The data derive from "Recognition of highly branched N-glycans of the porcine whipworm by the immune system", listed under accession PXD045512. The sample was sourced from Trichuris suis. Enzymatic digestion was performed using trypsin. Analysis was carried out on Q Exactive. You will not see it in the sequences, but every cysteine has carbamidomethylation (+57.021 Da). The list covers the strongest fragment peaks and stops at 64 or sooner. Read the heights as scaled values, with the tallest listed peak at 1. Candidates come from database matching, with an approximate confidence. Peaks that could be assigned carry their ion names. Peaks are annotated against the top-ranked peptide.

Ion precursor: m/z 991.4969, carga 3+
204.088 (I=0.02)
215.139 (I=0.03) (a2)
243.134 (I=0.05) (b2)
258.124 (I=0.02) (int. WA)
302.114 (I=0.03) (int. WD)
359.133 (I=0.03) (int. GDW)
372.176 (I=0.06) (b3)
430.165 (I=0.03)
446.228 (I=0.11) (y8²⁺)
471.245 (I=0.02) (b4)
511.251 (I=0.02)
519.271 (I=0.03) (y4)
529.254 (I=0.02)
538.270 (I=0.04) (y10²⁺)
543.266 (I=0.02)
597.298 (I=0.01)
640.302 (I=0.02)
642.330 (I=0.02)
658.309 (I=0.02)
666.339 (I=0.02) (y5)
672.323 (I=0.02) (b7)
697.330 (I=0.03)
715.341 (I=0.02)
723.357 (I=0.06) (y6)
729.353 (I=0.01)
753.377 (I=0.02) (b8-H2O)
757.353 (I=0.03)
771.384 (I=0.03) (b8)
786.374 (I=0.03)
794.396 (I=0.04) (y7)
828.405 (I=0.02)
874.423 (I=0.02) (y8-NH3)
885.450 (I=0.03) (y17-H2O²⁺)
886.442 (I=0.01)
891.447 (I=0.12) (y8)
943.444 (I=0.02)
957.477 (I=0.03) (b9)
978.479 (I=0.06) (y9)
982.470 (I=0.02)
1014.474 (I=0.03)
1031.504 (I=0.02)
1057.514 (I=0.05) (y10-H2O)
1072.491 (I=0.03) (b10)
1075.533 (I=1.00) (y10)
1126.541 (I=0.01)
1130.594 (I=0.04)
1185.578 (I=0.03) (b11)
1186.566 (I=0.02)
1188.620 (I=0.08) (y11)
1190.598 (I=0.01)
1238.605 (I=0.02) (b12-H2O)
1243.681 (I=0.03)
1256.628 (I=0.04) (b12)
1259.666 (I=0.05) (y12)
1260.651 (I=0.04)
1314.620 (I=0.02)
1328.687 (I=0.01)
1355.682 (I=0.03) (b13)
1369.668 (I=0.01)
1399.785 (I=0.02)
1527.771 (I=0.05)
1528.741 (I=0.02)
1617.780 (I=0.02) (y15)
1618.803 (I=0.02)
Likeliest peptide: IEEVGSGVWDLAVGDWAIPSPAGFGTWR
Confidence: 90%
Modified residues: none
Chemical formula: C138H198N34O40
Calculated monoisotopic mass: 2971.4505 Da
Explained intensity: 75%
Cleavages seen: 19 of 27
From protein: Enoyl-[acyl-carrier-protein] reductase, mitochondrial (M513_04024, A0A085NSU2)
Species: Trichuris suis
Order taken from the database: I1-E2, G5-G7, G14-W16, G25-R28